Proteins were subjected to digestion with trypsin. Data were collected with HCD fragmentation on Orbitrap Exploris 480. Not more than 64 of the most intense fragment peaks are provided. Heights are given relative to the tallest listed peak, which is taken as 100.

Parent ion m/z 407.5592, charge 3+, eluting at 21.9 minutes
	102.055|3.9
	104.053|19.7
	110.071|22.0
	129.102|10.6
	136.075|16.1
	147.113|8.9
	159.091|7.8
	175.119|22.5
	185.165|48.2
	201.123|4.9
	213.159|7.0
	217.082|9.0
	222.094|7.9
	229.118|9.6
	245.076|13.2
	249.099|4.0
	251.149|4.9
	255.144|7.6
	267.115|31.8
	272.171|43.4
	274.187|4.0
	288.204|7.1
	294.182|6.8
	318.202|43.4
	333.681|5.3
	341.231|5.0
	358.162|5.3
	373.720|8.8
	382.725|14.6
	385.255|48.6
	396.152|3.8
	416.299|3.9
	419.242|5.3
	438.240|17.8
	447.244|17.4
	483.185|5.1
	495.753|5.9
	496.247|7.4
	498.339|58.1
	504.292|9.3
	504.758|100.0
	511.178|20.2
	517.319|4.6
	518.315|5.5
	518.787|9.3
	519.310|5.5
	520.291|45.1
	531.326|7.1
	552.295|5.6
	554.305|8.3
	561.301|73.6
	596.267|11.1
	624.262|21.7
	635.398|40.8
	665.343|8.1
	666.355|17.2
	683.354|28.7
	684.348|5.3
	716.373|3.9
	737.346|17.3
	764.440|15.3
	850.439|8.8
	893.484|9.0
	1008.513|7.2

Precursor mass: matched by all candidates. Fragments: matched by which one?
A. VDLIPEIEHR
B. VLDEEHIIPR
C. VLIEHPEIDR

B

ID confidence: high, 99%
Assigned peaks:
102.055,E immonium
110.071,H immonium
175.119,y1
185.165,a2
201.123,LD-28 internal
213.159,b2
217.082,DE-28 internal
229.118,LD internal
245.076,DE internal
251.149,HI internal
255.144,y2-17
272.171,y2
318.202,y5^2
358.162,LDE internal
373.720,y6-18^2
382.725,y6^2
385.255,y3
396.152,EEH internal
438.240,y7-18^2
447.244,y7^2
495.753,y8-18^2
496.247,y8-17^2
498.339,y4
504.758,y8^2
511.178,DEEH internal
552.295,y9-18^2
561.301,y9^2
635.398,y5
764.440,y6
893.484,y7
1008.513,y8